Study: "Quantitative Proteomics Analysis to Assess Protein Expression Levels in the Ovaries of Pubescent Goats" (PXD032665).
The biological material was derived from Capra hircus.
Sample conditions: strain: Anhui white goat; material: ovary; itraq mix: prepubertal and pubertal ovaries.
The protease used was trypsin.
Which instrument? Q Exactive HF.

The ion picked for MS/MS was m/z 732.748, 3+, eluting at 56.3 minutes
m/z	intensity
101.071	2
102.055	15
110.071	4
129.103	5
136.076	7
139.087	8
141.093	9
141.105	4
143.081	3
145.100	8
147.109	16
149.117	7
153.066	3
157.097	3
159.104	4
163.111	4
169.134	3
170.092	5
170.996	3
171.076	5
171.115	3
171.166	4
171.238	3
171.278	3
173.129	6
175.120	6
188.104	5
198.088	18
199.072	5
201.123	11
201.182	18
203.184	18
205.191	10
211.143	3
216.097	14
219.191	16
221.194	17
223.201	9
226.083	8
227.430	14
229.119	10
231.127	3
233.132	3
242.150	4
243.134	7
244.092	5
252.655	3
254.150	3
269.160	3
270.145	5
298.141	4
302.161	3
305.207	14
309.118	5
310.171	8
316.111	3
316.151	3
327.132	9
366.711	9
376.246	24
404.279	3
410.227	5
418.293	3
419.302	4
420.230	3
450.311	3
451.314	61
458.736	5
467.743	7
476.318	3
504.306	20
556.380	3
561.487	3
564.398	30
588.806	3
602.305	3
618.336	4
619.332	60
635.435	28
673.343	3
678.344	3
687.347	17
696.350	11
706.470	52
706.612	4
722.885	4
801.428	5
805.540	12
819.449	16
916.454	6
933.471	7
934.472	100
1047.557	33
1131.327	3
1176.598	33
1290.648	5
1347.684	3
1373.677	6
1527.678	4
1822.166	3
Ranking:
- (+304.21)-AQDLSDLENTVAALK(+304.21) - 99%
Modified residues: an iTRAQ 8-plex tag on the N-terminus and an iTRAQ 8-plex tag on K15; Elemental formula: C81[13C]14H162N24[15N]2O32; Calculated mass: 2195.2259 Da; Backbone bonds with an ion: 13 of 14; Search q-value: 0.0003; From protein: Leucine zipper transcription factor-like protein 1 (LZTFL1, A0A452FVD5); Location: 208-222; Measured neutral mass: 2195.222 Da
Assigned peaks: 934.47 -> b6; 451.31 -> y1; 619.33 -> b3; 706.47 -> y4; 1176.60 -> b8; 1047.56 -> b7; 564.40 -> y2; 635.44 -> y3; 376.25 -> b1; 504.31 -> b2; 198.09 -> internal-NT-H2O; 819.45 -> b5; 102.06 -> E immonium; 216.10 -> internal-NT; 805.54 -> y5; 201.12 -> internal-LS; 229.12 -> internal-DL; 243.13 -> internal-LE; 1373.68 -> b10-H2O; 916.45 -> b6-H2O; 173.13 -> internal-LS-CO; 801.43 -> b5-H2O; 1290.65 -> b9; 244.09 -> internal-QD; 242.15 -> internal-VAA; 143.08 -> internal-AA; 602.31 -> b3-NH3; 101.07 -> Q immonium